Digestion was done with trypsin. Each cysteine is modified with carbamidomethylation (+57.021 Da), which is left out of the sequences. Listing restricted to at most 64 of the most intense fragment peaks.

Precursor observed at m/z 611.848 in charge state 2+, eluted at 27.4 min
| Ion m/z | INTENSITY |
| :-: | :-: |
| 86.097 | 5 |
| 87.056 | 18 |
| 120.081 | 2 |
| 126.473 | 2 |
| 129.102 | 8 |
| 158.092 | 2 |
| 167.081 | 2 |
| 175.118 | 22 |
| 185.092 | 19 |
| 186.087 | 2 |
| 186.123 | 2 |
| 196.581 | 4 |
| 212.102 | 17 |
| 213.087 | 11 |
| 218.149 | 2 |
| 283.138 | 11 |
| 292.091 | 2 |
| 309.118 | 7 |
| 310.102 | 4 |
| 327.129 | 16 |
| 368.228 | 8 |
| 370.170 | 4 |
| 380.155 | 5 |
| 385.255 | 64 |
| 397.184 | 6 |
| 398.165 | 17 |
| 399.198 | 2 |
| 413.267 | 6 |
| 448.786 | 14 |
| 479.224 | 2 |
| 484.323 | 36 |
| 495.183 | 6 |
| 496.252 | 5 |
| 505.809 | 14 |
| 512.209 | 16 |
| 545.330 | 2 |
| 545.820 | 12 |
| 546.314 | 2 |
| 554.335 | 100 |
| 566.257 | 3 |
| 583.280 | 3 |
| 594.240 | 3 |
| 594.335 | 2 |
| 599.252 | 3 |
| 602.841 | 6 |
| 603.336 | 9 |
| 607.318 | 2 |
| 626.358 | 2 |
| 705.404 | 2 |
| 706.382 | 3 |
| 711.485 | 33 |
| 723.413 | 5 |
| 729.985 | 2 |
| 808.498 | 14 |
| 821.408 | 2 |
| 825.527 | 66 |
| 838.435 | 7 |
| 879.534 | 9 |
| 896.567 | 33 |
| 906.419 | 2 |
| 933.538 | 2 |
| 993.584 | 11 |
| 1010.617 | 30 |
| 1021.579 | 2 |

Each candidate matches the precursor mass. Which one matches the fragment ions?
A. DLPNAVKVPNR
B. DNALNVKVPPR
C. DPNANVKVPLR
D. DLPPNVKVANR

DPNANVKVPLR, candidate C.

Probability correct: 0.99
Labelled peaks:
175.118: y1
385.255: y3
484.323: y4
711.485: y6
825.527: y7
413.267: y7²⁺
896.567: y8
448.786: y8²⁺
1010.617: y9
505.809: y9²⁺
554.335: y10²⁺
213.087: b2
327.129: b3
398.165: b4
512.209: b5
838.435: b8
158.092: y1-NH3
368.228: y3-NH3
808.498: y7-NH3
879.534: y8-NH3
993.584: y9-NH3
545.820: y10-NH3²⁺
309.118: b3-H2O
310.102: b3-NH3
380.155: b4-H2O
495.183: b5-NH3
821.408: b8-NH3
185.092: a2
370.170: a4
602.841: precursor-H2O²⁺
603.336: precursor-NH3²⁺
186.087: internal NA
212.102: internal PN
283.138: internal PNA
397.184: internal PNAN
399.198: internal NANV
496.252: internal PNANV
86.097: imm L/I
87.056: imm N